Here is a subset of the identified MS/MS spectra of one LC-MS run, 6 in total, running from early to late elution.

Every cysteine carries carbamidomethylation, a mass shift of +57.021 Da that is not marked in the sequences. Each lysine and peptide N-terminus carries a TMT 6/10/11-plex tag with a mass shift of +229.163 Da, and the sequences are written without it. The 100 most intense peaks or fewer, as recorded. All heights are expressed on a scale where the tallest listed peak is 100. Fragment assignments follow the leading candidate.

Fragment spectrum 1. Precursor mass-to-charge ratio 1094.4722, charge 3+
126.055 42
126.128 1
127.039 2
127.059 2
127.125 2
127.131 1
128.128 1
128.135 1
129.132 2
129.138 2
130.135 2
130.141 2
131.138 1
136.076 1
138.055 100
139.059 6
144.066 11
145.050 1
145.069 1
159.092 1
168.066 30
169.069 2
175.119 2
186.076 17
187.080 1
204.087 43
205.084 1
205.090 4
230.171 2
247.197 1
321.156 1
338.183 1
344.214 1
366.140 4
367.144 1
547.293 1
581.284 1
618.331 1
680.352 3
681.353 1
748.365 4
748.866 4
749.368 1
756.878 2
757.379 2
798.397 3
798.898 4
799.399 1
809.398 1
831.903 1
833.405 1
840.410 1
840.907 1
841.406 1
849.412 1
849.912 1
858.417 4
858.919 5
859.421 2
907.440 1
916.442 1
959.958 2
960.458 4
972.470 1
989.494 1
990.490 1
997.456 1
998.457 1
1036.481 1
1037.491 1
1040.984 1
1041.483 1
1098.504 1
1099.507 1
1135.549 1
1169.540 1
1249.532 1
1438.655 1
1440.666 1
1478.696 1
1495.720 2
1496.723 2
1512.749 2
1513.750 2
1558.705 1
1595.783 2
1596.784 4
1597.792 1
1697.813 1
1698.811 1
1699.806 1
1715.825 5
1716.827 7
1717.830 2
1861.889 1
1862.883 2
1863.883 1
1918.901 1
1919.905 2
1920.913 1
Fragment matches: 175.119 y1 +R | 581.284 y4 +GWY | 680.352 y5 +V | 997.456 y8 +GME | 1098.504 y9 +T | 1169.540 y10 +A | 833.405 b6 | 138.055 HexNAc fragment | 144.066 HexNAc fragment | 168.066 HexNAc-2H2O | 186.076 HexNAc-H2O | 204.087 HexNAc | 366.140 HexHexNAc | 756.878 Y0++ | 858.417 Y1++ | 959.958 Y2++ | 1512.749 Y0 | 1715.825 Y1 | 1861.889 Y1+Fuc | 159.092 immonium W | 230.171 cleaved tag | 126.128 tag reporter | 127.125 tag reporter | 127.131 tag reporter | 128.128 tag reporter | 128.135 tag reporter | 129.132 tag reporter | 129.138 tag reporter | 130.135 tag reporter | 130.141 tag reporter | 131.138 tag reporter | 139.059 HexNAc fragment M+1 | 145.069 HexNAc fragment M+1 | 169.069 HexNAc-2H2O M+1 | 187.080 HexNAc-H2O M+1 | 205.090 HexNAc M+1 | 367.144 HexHexNAc M+1 | 681.353 y5 M+1 | 757.379 Y0++ M+1 | 858.919 Y1++ M+1 | 859.421 Y1++ M+2 | 960.458 Y2++ M+1 | 998.457 y8 M+1 | 1099.507 y9 M+1 | 1513.750 Y0 M+1 | 1716.827 Y1 M+1 | 1717.830 Y1 M+2 | 1862.883 Y1+Fuc M+1 | 1863.883 Y1+Fuc M+2
Candidate sequences: {"N(+1768.64)ATGMEVGWYR": "fairly high, 90%"}

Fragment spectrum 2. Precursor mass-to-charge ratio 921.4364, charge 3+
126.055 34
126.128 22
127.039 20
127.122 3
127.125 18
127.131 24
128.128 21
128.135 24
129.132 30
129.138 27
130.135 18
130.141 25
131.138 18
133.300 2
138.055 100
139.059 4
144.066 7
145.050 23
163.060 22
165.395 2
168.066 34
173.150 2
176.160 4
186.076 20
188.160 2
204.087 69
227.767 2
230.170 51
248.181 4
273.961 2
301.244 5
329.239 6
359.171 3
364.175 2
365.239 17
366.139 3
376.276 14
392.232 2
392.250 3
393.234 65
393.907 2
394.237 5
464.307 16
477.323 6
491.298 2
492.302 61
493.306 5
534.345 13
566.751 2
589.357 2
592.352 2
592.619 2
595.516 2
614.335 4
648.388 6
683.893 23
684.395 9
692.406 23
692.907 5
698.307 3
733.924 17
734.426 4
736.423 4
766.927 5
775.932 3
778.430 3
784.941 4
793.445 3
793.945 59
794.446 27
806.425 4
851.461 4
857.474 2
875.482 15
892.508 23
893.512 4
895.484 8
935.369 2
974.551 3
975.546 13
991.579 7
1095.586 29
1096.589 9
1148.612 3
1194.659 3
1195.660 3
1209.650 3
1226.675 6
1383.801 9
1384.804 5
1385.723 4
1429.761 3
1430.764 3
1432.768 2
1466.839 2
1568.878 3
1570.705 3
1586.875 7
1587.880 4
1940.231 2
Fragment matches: 376.276 y1 +K | 477.323 y2 +T | 534.345 y3 +G | 648.388 y4 +N | 892.508 y6 +PF | 991.579 y7 +V | 393.234 b1 +Y | 492.302 b2 +V | 589.357 b3 +P | 736.423 b4 +F | 778.430 y5-NH3 | 875.482 y6-NH3 | 974.551 y7-NH3 | 365.239 a1 | 464.307 a2 | 138.055 HexNAc fragment | 144.066 HexNAc fragment | 168.066 HexNAc-2H2O | 186.076 HexNAc-H2O | 204.087 HexNAc | 366.139 HexHexNAc | 692.406 Y0++ | 793.945 Y1++ | 895.484 Y2++ | 1383.801 Y0 | 1586.875 Y1 | 359.171 int(PFN) | 230.170 cleaved tag | 126.128 tag reporter | 127.122 tag reporter | 127.125 tag reporter | 127.131 tag reporter | 128.128 tag reporter | 128.135 tag reporter | 129.132 tag reporter | 129.138 tag reporter | 130.135 tag reporter | 130.141 tag reporter | 131.138 tag reporter | 139.059 HexNAc fragment M+1 | 394.237 b1 M+1 | 493.306 b2 M+1 | 692.907 Y0++ M+1 | 794.446 Y1++ M+1 | 893.512 y6 M+1 | 1384.804 Y0 M+1 | 1587.880 Y1 M+1
Candidate sequences: {"YVPFN(+1378.48)GTK": "fairly high, 90%"}

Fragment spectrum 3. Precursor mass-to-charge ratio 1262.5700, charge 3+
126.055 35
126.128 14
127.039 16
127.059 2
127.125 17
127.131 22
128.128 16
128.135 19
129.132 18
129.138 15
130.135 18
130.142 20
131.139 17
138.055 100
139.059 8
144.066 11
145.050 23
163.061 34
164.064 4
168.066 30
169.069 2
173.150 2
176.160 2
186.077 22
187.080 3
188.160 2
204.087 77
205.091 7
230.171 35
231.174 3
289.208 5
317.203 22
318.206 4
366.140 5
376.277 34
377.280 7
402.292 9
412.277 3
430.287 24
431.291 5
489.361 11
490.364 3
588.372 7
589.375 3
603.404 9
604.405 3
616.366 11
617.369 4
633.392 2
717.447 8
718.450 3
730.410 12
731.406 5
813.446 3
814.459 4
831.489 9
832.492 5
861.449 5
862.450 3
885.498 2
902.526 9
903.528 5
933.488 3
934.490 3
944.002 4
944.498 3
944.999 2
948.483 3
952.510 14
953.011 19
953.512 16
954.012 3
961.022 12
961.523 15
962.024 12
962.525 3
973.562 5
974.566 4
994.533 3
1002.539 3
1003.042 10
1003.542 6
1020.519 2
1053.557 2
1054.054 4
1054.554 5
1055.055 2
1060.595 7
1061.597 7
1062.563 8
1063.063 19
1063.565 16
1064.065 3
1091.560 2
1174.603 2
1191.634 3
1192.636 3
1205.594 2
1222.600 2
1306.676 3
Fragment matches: 376.277 y1 +K | 489.361 y2 +I | 603.404 y3 +N | 717.447 y4 +N | 831.489 y5 +N | 902.526 y6 +A | 973.562 y7 +A | 1060.595 y8 +S | 1191.634 y9 +M | 317.203 b1 +S | 430.287 b2 +L | 616.366 b3 +W | 730.410 b4 +N | 861.449 b5 +M | 948.483 b6 +S | 814.459 y5-NH3 | 885.498 y6-NH3 | 1174.603 y9-NH3 | 412.277 b2-H2O | 289.208 a1 | 402.292 a2 | 588.372 a3 | 138.055 HexNAc fragment | 144.066 HexNAc fragment | 168.066 HexNAc-2H2O | 186.077 HexNAc-H2O | 204.087 HexNAc | 366.140 HexHexNAc | 961.022 Y0++ | 1062.563 Y1++ | 230.171 cleaved tag | 126.128 tag reporter | 127.125 tag reporter | 127.131 tag reporter | 128.128 tag reporter | 128.135 tag reporter | 129.132 tag reporter | 129.138 tag reporter | 130.135 tag reporter | 130.142 tag reporter | 131.139 tag reporter | 139.059 HexNAc fragment M+1 | 169.069 HexNAc-2H2O M+1 | 187.080 HexNAc-H2O M+1 | 205.091 HexNAc M+1 | 231.174 cleaved tag M+1 | 318.206 b1 M+1 | 377.280 y1 M+1 | 431.291 b2 M+1 | 490.364 y2 M+1 | 589.375 a3 M+1 | 604.405 y3 M+1 | 617.369 b3 M+1 | 718.450 y4 M+1 | 731.406 b4 M+1 | 832.492 y5 M+1 | 862.450 b5 M+1 | 903.528 y6 M+1 | 961.523 Y0++ M+1 | 962.024 Y0++ M+2 | 962.525 Y0++ M+3 | 974.566 y7 M+1 | 1061.597 y8 M+1 | 1063.063 Y1++ M+1 | 1063.565 Y1++ M+2 | 1064.065 Y1++ M+3 | 1192.636 y9 M+1
Candidate sequences: {"SLWN(+1864.63)MSAANNNIK": "fairly high, 90%"}

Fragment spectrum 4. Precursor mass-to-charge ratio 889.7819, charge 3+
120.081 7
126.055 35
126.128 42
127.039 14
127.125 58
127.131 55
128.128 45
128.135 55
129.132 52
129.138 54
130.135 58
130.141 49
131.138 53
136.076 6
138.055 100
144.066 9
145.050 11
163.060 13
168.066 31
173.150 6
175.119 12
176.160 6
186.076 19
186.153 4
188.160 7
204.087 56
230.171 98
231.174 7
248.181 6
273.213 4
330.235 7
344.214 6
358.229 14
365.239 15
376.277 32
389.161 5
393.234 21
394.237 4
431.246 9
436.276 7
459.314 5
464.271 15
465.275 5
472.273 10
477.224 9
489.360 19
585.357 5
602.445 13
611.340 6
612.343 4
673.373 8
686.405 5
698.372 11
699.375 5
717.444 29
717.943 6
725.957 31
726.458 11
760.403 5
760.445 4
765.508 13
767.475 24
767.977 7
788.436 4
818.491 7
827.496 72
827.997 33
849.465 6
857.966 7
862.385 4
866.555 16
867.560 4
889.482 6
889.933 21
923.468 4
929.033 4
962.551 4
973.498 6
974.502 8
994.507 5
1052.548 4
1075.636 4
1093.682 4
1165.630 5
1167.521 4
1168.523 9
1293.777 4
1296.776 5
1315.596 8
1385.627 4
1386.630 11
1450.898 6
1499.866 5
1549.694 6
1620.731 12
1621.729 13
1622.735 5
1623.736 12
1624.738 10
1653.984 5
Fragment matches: 376.277 y1 +K | 489.360 y2 +L | 602.445 y3 +L | 765.508 y4 +Y | 866.555 y5 +T | 1093.682 y7 +NI | 358.229 b1 +Q | 472.273 b2 +N | 585.357 b3 +I | 686.405 b4 +T | 849.465 b5 +Y | 962.551 b6 +L | 1075.636 b7 +L | 330.235 a1 | 138.055 HexNAc fragment | 144.066 HexNAc fragment | 168.066 HexNAc-2H2O | 186.076 HexNAc-H2O | 204.087 HexNAc | 725.957 Y0++ | 827.496 Y1++ | 929.033 Y2++ | 1450.898 Y0 | 1653.984 Y1 | 136.076 immonium Y | 230.171 cleaved tag | 126.128 tag reporter | 127.125 tag reporter | 127.131 tag reporter | 128.128 tag reporter | 128.135 tag reporter | 129.132 tag reporter | 129.138 tag reporter | 130.135 tag reporter | 130.141 tag reporter | 131.138 tag reporter | 231.174 cleaved tag M+1 | 726.458 Y0++ M+1 | 827.997 Y1++ M+1 | 867.560 y5 M+1
Candidate sequences: {"QN(+1216.42)ITYLLK": "fairly high, 90%"}

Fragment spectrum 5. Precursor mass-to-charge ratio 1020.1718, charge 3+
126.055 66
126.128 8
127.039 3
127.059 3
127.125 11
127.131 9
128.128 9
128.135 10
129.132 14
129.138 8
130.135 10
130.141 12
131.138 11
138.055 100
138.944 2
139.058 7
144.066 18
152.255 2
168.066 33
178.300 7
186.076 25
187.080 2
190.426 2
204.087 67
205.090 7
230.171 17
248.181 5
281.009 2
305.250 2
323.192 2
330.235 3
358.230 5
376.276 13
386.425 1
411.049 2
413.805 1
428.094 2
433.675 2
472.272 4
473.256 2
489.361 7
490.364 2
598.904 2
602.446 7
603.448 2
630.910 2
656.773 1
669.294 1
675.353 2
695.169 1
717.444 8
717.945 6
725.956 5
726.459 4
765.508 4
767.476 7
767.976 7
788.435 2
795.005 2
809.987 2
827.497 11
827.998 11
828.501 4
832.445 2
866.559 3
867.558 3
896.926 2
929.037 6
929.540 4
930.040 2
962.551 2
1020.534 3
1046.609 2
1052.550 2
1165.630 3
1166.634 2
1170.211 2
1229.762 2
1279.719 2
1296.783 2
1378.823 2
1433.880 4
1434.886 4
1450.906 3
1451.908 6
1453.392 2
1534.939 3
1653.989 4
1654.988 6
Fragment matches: 376.276 y1 +K | 489.361 y2 +L | 602.446 y3 +L | 765.508 y4 +Y | 866.559 y5 +T | 358.230 b1 +Q | 472.272 b2 +N | 962.551 b6 | 832.445 b5-NH3 | 330.235 a1 | 138.055 HexNAc fragment | 144.066 HexNAc fragment | 168.066 HexNAc-2H2O | 186.076 HexNAc-H2O | 204.087 HexNAc | 725.956 Y0++ | 827.497 Y1++ | 929.037 Y2++ | 1450.906 Y0 | 1653.989 Y1 | 230.171 cleaved tag | 126.128 tag reporter | 127.125 tag reporter | 127.131 tag reporter | 128.128 tag reporter | 128.135 tag reporter | 129.132 tag reporter | 129.138 tag reporter | 130.135 tag reporter | 130.141 tag reporter | 131.138 tag reporter | 139.058 HexNAc fragment M+1 | 187.080 HexNAc-H2O M+1 | 205.090 HexNAc M+1 | 490.364 y2 M+1 | 603.448 y3 M+1 | 726.459 Y0++ M+1 | 827.998 Y1++ M+1 | 828.501 Y1++ M+2 | 867.558 y5 M+1 | 929.540 Y2++ M+1 | 930.040 Y2++ M+2 | 1654.988 Y1 M+1
Candidate sequences: {"QNITYLLK with an N-glycan of about 1607 Da, composition not settled, taking the precursor as the M+1 isotope peak": "fairly high, 90%"}

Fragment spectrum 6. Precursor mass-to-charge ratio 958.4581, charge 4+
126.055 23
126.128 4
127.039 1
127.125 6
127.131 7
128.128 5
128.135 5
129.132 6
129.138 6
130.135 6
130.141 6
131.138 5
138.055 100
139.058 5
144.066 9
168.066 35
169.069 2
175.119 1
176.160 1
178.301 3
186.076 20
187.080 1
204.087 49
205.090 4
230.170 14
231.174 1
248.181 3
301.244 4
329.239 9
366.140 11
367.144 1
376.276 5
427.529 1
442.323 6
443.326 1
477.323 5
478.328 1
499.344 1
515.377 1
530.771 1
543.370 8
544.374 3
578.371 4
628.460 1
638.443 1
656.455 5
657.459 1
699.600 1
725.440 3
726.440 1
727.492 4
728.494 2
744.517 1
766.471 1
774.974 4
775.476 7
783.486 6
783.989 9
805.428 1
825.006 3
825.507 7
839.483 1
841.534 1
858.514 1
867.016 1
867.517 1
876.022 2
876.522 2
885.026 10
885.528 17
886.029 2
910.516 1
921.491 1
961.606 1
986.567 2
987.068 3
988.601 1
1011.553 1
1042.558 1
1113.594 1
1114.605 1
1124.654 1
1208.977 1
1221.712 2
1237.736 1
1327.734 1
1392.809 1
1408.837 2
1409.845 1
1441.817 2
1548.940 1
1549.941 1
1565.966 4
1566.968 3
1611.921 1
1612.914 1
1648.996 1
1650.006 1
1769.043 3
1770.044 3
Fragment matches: 376.276 y1 +K | 477.323 y2 +T | 578.371 y3 +T | 725.440 y4 +F | 839.483 y5 +N | 910.516 y6 +A | 1124.654 y8 +TL | 329.239 b1 +V | 442.323 b2 +L | 543.370 b3 +T | 656.455 b4 +L | 727.492 b5 +A | 841.534 b6 +N | 638.443 b4-H2O | 301.244 a1 | 515.377 a3 | 628.460 a4 | 138.055 HexNAc fragment | 144.066 HexNAc fragment | 168.066 HexNAc-2H2O | 186.076 HexNAc-H2O | 204.087 HexNAc | 366.140 HexHexNAc | 783.486 Y0++ | 885.026 Y1++ | 986.567 Y2++ | 1565.966 Y0 | 1769.043 Y1 | 230.170 cleaved tag | 126.128 tag reporter | 127.125 tag reporter | 127.131 tag reporter | 128.128 tag reporter | 128.135 tag reporter | 129.132 tag reporter | 129.138 tag reporter | 130.135 tag reporter | 130.141 tag reporter | 131.138 tag reporter | 139.058 HexNAc fragment M+1 | 169.069 HexNAc-2H2O M+1 | 187.080 HexNAc-H2O M+1 | 205.090 HexNAc M+1 | 231.174 cleaved tag M+1 | 367.144 HexHexNAc M+1 | 443.326 b2 M+1 | 478.328 y2 M+1 | 544.374 b3 M+1 | 657.459 b4 M+1 | 726.440 y4 M+1 | 728.494 b5 M+1 | 783.989 Y0++ M+1 | 885.528 Y1++ M+1 | 886.029 Y1++ M+2 | 987.068 Y2++ M+1 | 1566.968 Y0 M+1 | 1770.044 Y1 M+1
Candidate sequences: {"VLTLANFTTK, glycosylated (about 2264 Da of glycan, composition uncertain), taking the precursor as the M+1 isotope peak": "fairly high, 90%"}

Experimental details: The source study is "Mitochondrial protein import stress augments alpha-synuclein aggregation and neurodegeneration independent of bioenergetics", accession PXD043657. Sampled organism(s): Mus musculus. Sample details: material: spinal cord, Triton X-100 insoluble fraction; extract: 0.5% Triton X-100 insoluble fraction. Proteins were cut into peptides with trypsin. The data come from Orbitrap Fusion Lumos.